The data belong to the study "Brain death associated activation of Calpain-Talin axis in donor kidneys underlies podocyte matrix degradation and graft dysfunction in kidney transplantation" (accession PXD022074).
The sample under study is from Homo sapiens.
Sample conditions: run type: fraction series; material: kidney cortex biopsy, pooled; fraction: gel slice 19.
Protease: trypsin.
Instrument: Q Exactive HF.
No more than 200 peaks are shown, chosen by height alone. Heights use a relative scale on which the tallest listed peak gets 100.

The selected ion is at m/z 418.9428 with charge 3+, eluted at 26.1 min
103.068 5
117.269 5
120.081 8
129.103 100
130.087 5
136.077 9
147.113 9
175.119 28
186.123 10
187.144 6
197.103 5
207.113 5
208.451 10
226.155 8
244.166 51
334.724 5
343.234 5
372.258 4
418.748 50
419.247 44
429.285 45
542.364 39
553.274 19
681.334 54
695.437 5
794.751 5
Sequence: KKELTLLGKPK
How sure: 99%
Formula: C58H107N15O15; Calculated monoisotopic mass: 1253.8071 Da; Precursor mass error: -0.4 ppm; Explained intensity: 51%; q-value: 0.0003; Protein: Transcription factor A, mitochondrial (TFAM, Q00059); Residues: 146-156; Organism: Homo sapiens; Measured neutral mass: 1253.807 Da
Marked peaks:
  129.103 b2++
  130.087 y1-NH3
  147.113 y1
  186.123 int GK
  226.155 y2-H2O
  244.166 y2
  372.258 y3
  429.285 y4
  542.364 y5
  695.437 b6-H2O